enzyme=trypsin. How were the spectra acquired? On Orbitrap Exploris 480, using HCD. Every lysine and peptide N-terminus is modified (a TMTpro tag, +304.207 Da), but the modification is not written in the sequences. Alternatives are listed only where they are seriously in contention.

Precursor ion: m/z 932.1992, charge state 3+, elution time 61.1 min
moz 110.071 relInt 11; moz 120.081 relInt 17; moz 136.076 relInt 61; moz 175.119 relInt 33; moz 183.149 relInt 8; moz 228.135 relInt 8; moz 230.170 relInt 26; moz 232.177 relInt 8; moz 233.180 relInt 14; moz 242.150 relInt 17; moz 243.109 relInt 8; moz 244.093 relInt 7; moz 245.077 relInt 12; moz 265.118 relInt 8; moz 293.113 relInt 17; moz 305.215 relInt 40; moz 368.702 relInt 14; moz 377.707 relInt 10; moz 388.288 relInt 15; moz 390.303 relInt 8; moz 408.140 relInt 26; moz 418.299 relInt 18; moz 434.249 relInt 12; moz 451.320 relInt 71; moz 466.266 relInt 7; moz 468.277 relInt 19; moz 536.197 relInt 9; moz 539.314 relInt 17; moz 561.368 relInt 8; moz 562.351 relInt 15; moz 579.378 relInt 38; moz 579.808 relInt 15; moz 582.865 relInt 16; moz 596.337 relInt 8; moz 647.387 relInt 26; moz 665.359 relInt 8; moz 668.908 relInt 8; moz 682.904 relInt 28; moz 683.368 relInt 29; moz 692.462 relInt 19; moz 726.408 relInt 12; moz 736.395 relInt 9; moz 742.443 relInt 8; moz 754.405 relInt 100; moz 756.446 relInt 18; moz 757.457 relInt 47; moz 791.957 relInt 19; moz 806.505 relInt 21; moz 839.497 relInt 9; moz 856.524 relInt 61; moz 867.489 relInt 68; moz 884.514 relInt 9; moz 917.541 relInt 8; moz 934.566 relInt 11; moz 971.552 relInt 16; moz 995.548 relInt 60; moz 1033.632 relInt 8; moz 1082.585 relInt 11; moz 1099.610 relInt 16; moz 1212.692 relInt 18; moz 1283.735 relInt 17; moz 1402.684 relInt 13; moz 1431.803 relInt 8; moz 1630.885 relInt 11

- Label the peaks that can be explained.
  175.12 [y(1)], 757.46 [y(7)], 856.52 [y(8)], 971.55 [y(9)], 1099.61 [y(10)], 1212.69 [y(11)], 1283.74 [y(12)], 1630.89 [y(15)], 418.30 [b(1)], 582.87 [b(5)++], 647.39 [b(6)++], 682.90 [b(7)++], 756.45 [b(8)++], 791.96 [b(9)++], 839.50 [y(8)-NH3], 1082.59 [y(10)-NH3], 390.30 [a(1)], 120.08 [imm(F)], 305.22 [intact tag]

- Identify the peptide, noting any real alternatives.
  IKAQDEAFALQDVPLSSVVR
Assignment confidence: confident, 99%

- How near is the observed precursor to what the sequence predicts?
  A theoretical m/z of 932.2035 puts the error at -4.6 ppm.

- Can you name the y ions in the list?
  y1, y7, y8, y9, y10, y11, y12 and y15.